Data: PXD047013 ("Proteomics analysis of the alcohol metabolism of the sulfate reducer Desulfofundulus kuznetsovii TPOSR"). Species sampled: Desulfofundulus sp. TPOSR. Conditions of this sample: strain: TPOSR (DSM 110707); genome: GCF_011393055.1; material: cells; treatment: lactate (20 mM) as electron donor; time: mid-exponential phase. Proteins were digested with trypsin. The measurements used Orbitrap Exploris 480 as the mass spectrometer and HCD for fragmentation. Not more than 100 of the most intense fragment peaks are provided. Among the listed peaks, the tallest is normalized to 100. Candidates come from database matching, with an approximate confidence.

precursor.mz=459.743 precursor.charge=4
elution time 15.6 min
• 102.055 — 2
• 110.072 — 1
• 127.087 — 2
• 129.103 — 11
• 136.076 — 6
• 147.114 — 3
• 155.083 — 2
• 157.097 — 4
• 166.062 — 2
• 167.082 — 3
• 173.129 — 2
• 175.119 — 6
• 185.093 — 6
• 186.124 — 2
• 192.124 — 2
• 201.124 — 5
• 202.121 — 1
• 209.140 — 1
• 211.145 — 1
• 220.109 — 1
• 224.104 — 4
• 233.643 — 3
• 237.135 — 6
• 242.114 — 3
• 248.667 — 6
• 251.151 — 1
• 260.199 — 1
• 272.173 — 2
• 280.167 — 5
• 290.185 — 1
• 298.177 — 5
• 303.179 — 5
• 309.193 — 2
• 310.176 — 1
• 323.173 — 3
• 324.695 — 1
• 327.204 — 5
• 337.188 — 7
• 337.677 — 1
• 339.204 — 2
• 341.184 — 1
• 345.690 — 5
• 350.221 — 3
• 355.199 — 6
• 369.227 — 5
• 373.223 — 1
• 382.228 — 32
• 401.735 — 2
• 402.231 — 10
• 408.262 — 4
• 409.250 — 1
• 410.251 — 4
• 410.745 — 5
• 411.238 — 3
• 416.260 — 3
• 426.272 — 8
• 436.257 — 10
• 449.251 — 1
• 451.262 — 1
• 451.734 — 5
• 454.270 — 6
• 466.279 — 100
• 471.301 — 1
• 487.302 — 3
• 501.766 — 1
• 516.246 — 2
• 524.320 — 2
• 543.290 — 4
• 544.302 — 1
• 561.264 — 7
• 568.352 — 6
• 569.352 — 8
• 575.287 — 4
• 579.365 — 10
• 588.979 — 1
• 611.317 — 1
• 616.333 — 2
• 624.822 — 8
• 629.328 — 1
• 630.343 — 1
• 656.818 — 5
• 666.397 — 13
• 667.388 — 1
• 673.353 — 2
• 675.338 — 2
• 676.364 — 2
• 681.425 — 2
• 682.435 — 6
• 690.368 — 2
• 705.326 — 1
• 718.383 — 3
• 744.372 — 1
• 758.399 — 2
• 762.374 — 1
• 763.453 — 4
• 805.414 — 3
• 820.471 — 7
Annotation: 175.119 is y1 +R, 303.179 is y2 +Q, 416.260 is y3 +I, 487.302 is y4 +A, 616.333 is y5 +E, 501.766 is y8 2+ +RTE, 575.287 is y9 2+ +M[+15.9949], 656.818 is y10 2+ +Y, 588.979 is y15 3+, 411.238 is b5, 524.320 is b6 +I, 675.338 is b12 2+, 543.290 is y9-CH4SO 2+, 624.822 is y10-CH4SO 2+, 758.399 is b14-H2O 2+, 102.055 is E immonium, 136.076 is Y immonium
Assignment: AGKGPIYM[+15.9949]RTEEAIQR (probable, 90%)
Monoisotopic mass: 1834.9360 Da; Matched intensity: 12%; Protein match: Adenylylsulfate reductase subunit A (SAMN02745219_03058, A0A1M6L506); Residues the ladder does not order: G2-P5, R9-E11